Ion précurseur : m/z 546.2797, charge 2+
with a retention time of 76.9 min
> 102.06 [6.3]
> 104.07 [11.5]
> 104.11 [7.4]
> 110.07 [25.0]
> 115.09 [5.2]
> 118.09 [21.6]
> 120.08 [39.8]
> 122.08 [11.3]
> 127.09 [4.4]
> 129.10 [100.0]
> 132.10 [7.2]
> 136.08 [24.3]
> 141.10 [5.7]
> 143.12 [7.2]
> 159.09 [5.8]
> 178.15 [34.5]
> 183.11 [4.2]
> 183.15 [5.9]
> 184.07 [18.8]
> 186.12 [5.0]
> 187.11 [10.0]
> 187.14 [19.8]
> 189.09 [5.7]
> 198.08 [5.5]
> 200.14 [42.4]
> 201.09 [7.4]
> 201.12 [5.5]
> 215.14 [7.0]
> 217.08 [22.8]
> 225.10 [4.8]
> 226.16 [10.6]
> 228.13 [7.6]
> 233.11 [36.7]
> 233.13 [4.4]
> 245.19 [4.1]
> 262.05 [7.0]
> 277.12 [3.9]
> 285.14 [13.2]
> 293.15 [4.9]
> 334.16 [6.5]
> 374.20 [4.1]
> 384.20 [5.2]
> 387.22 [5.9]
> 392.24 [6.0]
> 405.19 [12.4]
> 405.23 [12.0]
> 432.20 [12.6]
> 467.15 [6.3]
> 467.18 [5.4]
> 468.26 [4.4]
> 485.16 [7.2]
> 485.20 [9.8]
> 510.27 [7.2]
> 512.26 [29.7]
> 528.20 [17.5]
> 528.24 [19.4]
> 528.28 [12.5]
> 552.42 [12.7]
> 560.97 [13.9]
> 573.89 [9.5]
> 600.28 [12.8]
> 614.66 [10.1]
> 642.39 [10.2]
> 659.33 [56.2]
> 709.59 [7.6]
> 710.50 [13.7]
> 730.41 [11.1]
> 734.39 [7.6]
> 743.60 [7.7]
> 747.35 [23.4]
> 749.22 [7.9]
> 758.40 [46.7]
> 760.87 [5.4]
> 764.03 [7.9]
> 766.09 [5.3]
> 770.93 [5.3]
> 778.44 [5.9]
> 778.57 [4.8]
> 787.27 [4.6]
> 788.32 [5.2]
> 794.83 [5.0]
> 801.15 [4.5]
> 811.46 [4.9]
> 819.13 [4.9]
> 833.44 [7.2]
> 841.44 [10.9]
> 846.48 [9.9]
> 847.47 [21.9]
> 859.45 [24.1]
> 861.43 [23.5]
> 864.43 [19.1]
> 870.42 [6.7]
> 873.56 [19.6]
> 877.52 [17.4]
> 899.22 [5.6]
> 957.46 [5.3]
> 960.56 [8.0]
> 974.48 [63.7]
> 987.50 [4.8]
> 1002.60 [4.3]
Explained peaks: 118.09 [y1 +V] | 233.11 [y2 +D] | 334.16 [y3 +T] | 864.43 [y7] | 228.13 [b2 +NL] | 512.26 [b4 +FH] | 659.33 [b5 +F] | 758.40 [b6 +V] | 859.45 [b7 +T] | 974.48 [b8 +D] | 841.44 [b7-18] | 957.46 [b8-17] | 200.14 [a2] | 730.41 [a6] | 384.20 [HFV internal] | 432.20 [FHF internal] | 110.07 [imm H] | 120.08 [imm F]
Leading candidate: NLFHFVTDV
Assignment confidence: 0.99
PTMs: none
Matched intensity: 35%
Bonds covered: 6 of 8
Source protein: Protein unc-13 homolog A (UNC13A, Q9UPW8)
Position in protein: 825-833
Species: Homo sapiens
Residues whose order the peaks leave open: N1-L2, F3-H4

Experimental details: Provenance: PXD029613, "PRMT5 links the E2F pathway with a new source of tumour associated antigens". Sample from Homo sapiens. Sample conditions: strain: HCT116; material: colon cancer cells. The spectra come from peptides that were not subjected to protease digestion. Run on Orbitrap Fusion Lumos.